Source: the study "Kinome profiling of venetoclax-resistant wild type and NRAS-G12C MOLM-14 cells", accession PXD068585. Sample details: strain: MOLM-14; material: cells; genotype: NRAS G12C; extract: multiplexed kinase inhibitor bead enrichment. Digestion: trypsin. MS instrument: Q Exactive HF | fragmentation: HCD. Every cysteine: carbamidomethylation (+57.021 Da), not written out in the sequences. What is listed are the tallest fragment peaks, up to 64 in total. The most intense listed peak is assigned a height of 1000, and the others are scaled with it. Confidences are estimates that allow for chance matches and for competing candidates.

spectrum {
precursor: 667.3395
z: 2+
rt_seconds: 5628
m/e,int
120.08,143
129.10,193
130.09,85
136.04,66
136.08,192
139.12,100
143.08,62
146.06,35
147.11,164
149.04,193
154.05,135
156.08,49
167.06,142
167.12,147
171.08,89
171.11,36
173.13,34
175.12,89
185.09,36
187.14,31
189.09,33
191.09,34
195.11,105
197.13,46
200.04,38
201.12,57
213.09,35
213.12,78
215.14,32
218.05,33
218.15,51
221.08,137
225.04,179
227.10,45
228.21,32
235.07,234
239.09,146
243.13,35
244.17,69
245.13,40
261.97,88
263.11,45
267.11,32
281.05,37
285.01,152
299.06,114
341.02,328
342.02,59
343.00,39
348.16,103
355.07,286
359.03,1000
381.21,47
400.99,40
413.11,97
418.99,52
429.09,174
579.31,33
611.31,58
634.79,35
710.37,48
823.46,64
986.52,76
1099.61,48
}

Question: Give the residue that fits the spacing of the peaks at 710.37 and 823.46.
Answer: The spacing comes out at 113.09. That corresponds to leucine or isoleucine (L/I), residue mass 113.08.

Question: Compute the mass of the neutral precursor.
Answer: The value is 1332.664 Da, the product of (m/z − 1.00728) and 2.

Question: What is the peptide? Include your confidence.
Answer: SM(ox)LYLVTEYAK
Chance of being right: 99%
Also possible: none

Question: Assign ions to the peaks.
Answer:
235.07,b2
129.10,y1-H2O
136.08,immonium Y
147.11,y1
348.16,b3
171.08,b2-CH4SO
130.09,y1-NH3
986.52,y8
823.46,y7
611.31,y5
201.12,y2-NH3
218.15,y2
710.37,y6
1099.61,y9
381.21,y3

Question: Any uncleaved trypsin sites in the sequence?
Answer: Count: 0.

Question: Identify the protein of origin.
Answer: Serine/threonine-protein kinase SIK2 (SIK2, Q9H0K1), residues 90 to 100.

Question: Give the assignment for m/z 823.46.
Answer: Identity of m/z 823.46: y7 - the last 7 residues (LVTEYAK), charge 1+.

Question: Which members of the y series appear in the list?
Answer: y1, y2, y3, y5, y6, y7, y8 and y9.